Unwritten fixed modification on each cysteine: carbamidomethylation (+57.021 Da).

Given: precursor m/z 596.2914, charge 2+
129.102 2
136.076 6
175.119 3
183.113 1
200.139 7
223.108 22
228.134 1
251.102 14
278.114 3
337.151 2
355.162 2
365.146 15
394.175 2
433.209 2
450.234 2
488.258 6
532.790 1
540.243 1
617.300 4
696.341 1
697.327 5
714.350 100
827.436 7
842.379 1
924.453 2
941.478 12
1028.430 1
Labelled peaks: {"imm. Y": 136.076, "y1+": 175.119, "int NI-CO": 200.139, "a2+": 223.108, "int NI": 228.134, "b2+": 251.102, "int YN": 278.114, "a3+": 337.151, "int PEQ": 355.162, "b3+": 365.146, "y4+": 488.258, "int PEQNA": 540.243, "y5+": 617.300, "y6-H2O+": 696.341, "y6-NH3+": 697.327, "y6+": 714.350, "y7+": 827.436, "y8-NH3+": 924.453, "y8+": 941.478}
Top candidate: SYNIPEQNAR, confident
Mods: none; Elemental formula: C50H78N16O18; Calculated monoisotopic mass: 1190.5680 Da; From protein: EF-hand domain-containing protein (g.34039, A0A1B6FCQ7); Protein positions: 131-140

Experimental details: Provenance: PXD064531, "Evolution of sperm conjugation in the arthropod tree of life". Recorded for this sample: organism: Cuerna striata; material: spermatostyles (pooled from several males); extract: SDS-PAGE gel slice, in-gel tryptic digest; fraction: gel slice 4. The digestion used trypsin. Recorded on Orbitrap Fusion Lumos.